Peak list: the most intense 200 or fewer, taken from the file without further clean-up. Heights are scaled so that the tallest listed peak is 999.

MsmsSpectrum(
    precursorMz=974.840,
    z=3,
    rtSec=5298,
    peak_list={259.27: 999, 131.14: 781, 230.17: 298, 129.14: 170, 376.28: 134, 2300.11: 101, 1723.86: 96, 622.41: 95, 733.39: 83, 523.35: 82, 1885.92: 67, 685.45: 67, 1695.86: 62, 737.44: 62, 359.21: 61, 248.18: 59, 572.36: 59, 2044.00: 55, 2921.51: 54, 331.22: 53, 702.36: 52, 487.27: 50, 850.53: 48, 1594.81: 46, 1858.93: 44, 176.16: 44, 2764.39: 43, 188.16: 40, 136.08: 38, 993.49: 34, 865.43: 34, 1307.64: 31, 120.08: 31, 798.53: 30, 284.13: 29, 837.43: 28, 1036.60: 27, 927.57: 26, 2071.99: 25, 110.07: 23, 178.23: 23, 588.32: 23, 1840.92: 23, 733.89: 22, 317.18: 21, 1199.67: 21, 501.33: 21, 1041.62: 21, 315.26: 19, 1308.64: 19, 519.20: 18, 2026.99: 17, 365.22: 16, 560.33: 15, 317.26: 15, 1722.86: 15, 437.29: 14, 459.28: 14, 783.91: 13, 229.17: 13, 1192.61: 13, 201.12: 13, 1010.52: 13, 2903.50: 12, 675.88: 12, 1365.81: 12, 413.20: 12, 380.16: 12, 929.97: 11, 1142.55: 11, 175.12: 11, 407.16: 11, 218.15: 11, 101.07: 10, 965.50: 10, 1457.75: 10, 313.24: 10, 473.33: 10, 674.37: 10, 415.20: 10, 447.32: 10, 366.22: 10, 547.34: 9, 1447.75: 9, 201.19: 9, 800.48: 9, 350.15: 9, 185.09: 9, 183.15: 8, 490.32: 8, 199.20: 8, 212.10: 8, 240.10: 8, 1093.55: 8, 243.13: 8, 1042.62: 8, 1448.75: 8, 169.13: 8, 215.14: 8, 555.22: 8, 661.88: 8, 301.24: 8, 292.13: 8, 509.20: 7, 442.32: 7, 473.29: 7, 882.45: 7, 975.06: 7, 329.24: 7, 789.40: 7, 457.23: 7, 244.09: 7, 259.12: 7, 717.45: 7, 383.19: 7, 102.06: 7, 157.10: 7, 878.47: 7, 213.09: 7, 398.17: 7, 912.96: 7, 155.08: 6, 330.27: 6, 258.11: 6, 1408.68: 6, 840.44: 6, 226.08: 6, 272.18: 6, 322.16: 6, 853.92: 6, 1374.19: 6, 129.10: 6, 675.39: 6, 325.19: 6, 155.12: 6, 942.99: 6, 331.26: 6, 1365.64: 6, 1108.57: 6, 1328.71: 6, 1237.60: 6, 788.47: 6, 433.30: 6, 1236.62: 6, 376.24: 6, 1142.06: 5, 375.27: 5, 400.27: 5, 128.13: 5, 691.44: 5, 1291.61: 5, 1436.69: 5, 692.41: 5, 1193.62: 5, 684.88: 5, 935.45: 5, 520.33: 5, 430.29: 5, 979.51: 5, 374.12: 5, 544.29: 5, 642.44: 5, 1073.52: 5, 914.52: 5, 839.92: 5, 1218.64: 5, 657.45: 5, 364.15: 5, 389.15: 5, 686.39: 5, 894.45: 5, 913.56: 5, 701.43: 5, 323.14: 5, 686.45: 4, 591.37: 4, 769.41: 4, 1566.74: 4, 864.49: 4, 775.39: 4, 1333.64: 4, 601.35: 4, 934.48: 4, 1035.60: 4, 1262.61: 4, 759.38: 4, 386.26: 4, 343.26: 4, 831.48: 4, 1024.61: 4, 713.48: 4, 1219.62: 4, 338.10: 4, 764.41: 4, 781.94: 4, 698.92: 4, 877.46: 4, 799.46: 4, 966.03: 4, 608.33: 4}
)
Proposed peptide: [+229.1629]-EQTNYQK[+229.1629]DEEYWLDVFK[+229.1629]
Match probability: 0.99
Modified residues: a TMT 6/10/11-plex tag on the N-terminus, a TMT 6/10/11-plex tag on K7 and a TMT 6/10/11-plex tag on K17; Elemental formula: C126[13C]12H203N26[15N]3O40; Intensity explained: 48%; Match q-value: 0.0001; Source protein: Surfactin synthase subunit 2 (srfAB, Q04747); Location: 1223-1239; Neutral mass: 2921.498 Da
Peaks accounted for:
ion	m/z
tag reporter	131.14
intact tag	230.17
tag reporter	129.14
y1	376.28
b10	1723.86
y3	622.41
b8^2	733.39
y2	523.35
a10	1695.86
y4	737.44
b1	359.21
a1	331.22
b4	702.36
b2	487.27
y5	850.53
b9	1594.81
immonium Y	136.08
b6	993.49
b5	865.43
immonium F	120.08
a5	837.43
y6	1036.60
b3	588.32
b8^2+i	733.89
y7	1199.67
a3	560.33
a2	459.28
b7^2	675.88
b14-NH3^2	1142.55
immonium Q	101.07
a6	965.50
y9	1457.75
a4	674.37
internal WLD	415.20
b13^2	1093.55
b9-NH3^2	789.40
immonium E	102.06
b10-NH3^2	853.92
y8	1328.71
b14-H2O^2	1142.06
tag reporter	128.13
b11-NH3^2	935.45
internal DEE	374.12
y15^2	1218.64
internal QK[+229.1629]D	601.35
internal YQK[+229.1629]D	764.41

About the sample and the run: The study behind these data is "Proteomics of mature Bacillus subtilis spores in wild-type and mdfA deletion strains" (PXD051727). The sample analysed here came from Bacillus subtilis PY79. Experimental condition: strain: PY79; material: mature spores; extract: high pH reversed-phase peptide fraction; fraction: 4. Proteins were subjected to digestion with trypsin. The peptides were measured on Orbitrap Fusion.